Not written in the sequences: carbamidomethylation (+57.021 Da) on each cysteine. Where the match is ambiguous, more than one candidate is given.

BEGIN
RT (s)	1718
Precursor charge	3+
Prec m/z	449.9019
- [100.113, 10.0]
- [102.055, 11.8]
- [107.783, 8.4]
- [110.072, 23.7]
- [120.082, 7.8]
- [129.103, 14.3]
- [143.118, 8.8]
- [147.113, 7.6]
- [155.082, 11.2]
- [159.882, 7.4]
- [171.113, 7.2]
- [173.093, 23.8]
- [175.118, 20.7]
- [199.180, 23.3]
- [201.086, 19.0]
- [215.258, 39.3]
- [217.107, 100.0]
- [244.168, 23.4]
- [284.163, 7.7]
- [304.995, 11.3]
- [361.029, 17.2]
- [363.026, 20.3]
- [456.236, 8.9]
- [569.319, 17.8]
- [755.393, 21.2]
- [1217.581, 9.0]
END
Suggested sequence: AELAAHWLSHGR (confidence 0.90)
Calculated monoisotopic mass: 1346.6844 Da
Share of listed intensity explained: 29%
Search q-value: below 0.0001
Organism: Mycobacterium tuberculosis
Order not fixed by the main ion series: A1-E2, L3-H6, L8-G11
Matched peaks: 173.093 = a2; 110.072 = imm(H); 755.393 = y6; 175.118 = y1; 201.086 = b2; 569.319 = y5; 102.055 = imm(E)

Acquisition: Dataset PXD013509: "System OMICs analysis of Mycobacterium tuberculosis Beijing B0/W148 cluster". Organism: Mycobacterium tuberculosis. Conditions of this sample: material: cells; medium: Middlebrook 7H9 with OADC; extract: whole-cell lysate, in-gel trypsin digest. Digestion enzyme: trypsin. Mass spectrometer: Q Exactive.